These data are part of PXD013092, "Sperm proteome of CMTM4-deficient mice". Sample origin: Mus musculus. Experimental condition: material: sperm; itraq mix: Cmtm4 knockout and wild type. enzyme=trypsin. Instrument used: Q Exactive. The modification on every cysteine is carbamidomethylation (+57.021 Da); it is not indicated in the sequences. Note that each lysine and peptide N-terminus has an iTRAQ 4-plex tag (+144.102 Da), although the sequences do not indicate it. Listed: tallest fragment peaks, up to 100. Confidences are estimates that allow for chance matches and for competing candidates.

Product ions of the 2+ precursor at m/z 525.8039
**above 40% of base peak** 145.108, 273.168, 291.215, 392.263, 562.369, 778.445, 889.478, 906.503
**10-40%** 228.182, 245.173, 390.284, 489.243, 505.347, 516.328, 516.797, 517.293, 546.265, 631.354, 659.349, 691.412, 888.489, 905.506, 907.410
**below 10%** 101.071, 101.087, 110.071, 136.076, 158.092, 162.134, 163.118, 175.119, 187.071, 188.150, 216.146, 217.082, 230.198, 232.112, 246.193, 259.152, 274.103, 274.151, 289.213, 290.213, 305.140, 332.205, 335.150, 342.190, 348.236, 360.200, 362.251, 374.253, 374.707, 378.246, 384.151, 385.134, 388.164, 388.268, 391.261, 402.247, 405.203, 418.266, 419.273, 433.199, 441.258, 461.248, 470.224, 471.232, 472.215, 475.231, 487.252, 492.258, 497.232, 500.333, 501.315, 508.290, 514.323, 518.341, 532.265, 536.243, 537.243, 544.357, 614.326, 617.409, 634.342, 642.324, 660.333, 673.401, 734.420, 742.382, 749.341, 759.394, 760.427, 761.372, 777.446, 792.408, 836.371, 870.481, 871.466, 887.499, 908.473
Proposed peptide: QSEGLTK, confident
Modified residues: only the fixed ones
Theoretical neutral mass: 1049.5961 Da
Bonds covered: 6 of 6
Protein: B-cell receptor-associated protein 31 (Bcap31, Q61335)
Residues: 214-220
Protein's organism: Mus musculus
Measured neutral mass: 1049.593 Da
Order not fixed by the main ion series: none
Explained peaks:
imm(Q)	101.071
cleaved tag	145.108
internal-EG	187.071
internal-SE	217.082
a1	245.173
b1	273.168
internal-SEG	274.103
y1	291.215
a2	332.205
b2-H2O	342.190
b2	360.200
y2-H2O	374.253
y2	392.263
a3	461.248
b3-H2O	471.232
b3-NH3	472.215
b3	489.243
y3	505.347
parent-H2O++	516.797
parent-NH3++	517.293
y4-H2O	544.357
b4	546.265
y4	562.369
a5	631.354
b5-NH3	642.324
b5	659.349
y5-H2O	673.401
y5	691.412
b6-H2O	742.382
y6-H2O	760.427
y6	778.445